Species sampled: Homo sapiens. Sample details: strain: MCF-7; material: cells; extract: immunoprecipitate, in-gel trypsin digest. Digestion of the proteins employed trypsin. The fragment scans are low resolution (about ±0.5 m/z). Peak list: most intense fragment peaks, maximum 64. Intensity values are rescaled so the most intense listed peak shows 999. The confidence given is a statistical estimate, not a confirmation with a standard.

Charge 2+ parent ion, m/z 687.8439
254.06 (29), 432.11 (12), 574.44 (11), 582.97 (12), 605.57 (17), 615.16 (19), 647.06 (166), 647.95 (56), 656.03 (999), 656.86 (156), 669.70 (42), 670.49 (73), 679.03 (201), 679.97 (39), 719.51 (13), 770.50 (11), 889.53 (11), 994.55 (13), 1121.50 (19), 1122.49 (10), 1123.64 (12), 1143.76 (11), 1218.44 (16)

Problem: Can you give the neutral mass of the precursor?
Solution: 1373.673 Da, where the mass equals 2 times (m/z − 1.00728).

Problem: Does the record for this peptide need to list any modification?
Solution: Yes, it is modified: oxidation on M10.

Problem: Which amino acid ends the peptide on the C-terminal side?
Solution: The residue is lysine (K).

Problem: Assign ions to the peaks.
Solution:
* 656.03 = y6
* 254.06 = b2 +RP
* 994.55 = b9
* 679.03 = prec-H2O^2
* 656.86 = y6 iso1

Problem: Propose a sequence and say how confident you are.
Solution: RPHTLNSTSM[Oxidation]SK [confident]

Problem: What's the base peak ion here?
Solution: At m/z 656.03: y6, corresponding to the last 6 residues (STSMSK), charge 1+.